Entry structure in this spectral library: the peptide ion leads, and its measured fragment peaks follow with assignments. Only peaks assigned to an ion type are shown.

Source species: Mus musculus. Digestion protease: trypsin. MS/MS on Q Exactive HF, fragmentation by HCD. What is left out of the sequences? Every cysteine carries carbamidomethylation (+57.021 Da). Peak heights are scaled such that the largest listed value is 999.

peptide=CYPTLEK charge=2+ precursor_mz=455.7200
129.102	382	y_1-H2O+
130.086	163	y_1-NH3+
133.043	151	a_1+
136.075	158	immonium Y
147.113	257	y_1+
258.144	88	y_2-H2O+
276.154	92	y_2+
294.178	153	int. PTL-H2O
296.105	999	a_2+
312.191	55	int. PTL
324.099	51	b_2+
389.238	127	y_3+
441.234	132	int. PTLE
490.285	92	y_4+
569.327	72	y_5-H2O+
587.340	493	y_5+
ID confidence: 0.99

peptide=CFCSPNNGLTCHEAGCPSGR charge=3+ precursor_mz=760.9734
120.081	75	immonium F
133.043	292	a_1+
175.119	71	y_1+
212.102	52	int. PN
220.075	45	int. CS-CO
232.140	35	y_2+
248.069	51	int. CS
280.111	999	a_2+
308.105	368	b_2+
326.143	48	int. PNN
383.167	32	int. PNNG
399.198	27	y_4-NH3+
416.224	228	y_4+
440.140	28	a_3+
468.136	240	b_3+
485.712	42	y_9++
576.255	71	y_5+
616.251	48	y_11++
633.275	134	y_6+
701.301	72	y_13++
704.313	181	y_7+
754.969	26	precursor-H2O+++
758.325	81	y_14++
815.345	79	y_15++
833.356	130	y_8+
854.868	31	y_16-H2O++
855.361	110	y_16-NH3++
863.872	469	y_16++
898.383	24	y_17-H2O++
907.388	193	y_17++
970.411	114	y_9+
978.895	86	y_18-NH3++
987.405	150	y_18++
1130.444	80	y_10+
1231.495	119	y_11+
1401.598	41	y_13+
ID confidence: 0.99